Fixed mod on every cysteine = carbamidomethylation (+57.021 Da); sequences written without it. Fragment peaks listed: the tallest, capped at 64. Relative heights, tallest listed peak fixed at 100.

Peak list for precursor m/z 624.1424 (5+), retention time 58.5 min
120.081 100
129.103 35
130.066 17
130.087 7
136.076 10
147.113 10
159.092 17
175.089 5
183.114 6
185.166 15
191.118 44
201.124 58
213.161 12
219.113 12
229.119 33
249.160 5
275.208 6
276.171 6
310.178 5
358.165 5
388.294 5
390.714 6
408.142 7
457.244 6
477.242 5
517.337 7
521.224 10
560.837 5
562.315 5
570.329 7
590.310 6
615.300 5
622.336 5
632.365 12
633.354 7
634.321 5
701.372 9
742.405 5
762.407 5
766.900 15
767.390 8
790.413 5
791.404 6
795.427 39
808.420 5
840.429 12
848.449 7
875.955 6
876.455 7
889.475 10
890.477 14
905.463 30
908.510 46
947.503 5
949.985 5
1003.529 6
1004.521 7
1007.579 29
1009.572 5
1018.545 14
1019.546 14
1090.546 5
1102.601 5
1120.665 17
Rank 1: AFFKGAWSNVLRGMGGAFVLVLYDELKK
How sure: 50%
Close rivals: AFFKGAWSNVLRGMGGAFVLVLYDEIKK - 50%
Mass alone cannot separate the I and L versions.
Identified fragments for the first candidate: 120.08 = imm. F, 129.10 = y1-H2O, 130.09 = y1-NH3, 136.08 = imm. Y, 147.11 = y1, 159.09 = imm. W, 185.17 = int(VL-CO), 191.12 = a2, 213.16 = int(VL), 219.11 = b2, 275.21 = y2, 276.17 = int(FK), 358.17 = int(DEL), 388.29 = y3, 408.14 = int(YDE), 517.34 = y4, 521.22 = int(LYDE), 560.84 = y9 2+, 622.34 = b6, 632.37 = y5, 790.41 = b7-H2O, 795.43 = y6, 808.42 = b7, 840.43 = b16 2+, 875.96 = b17 2+, 876.46 = b17 2+ iso1, 908.51 = y7, 1007.58 = y8, 1090.55 = b10-H2O, 1120.67 = y9

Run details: Species of origin: Homo sapiens. Proteins were subjected to digestion with trypsin. Which fragmentation method? HCD.